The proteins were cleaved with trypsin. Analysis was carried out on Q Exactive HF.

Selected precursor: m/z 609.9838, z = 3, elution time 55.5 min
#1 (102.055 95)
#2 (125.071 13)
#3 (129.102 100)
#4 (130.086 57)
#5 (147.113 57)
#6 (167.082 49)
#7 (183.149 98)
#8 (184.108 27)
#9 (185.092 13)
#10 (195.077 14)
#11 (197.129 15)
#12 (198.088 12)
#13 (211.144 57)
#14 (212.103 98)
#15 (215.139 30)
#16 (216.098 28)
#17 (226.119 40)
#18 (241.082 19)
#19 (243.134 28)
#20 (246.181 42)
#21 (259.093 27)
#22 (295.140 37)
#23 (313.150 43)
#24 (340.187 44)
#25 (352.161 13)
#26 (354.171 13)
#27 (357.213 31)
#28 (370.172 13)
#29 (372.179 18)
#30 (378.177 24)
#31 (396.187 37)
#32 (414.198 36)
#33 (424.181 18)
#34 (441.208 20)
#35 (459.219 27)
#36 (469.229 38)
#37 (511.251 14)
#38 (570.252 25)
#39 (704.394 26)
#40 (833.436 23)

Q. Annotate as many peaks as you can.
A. {"102.055": "imm(E)", "129.102": "y1-H2O+", "130.086": "y1-NH3+", "147.113": "y1+", "184.108": "a2+", "195.077": "b2-NH3+", "212.103": "b2+", "246.181": "y2+", "295.140": "b3-H2O+", "313.150": "b3+", "340.187": "int(PLE)", "357.213": "y3-H2O+", "372.179": "int(LEE)", "396.187": "b4-H2O+", "414.198": "b4+", "459.219": "int(ESNK)", "469.229": "int(PLEE)", "511.251": "b5+", "704.394": "y6+", "833.436": "y7+"}

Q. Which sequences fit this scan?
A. PNTTPLEEIESNKEVK (prob. 0.99)

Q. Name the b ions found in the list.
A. b2, b3, b4 and b5.

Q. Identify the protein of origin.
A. GMP synthase [glutamine-hydrolyzing] subunit A (guaAA, Q58970), residues 30 to 45.

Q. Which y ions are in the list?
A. y1, y2, y6 and y7.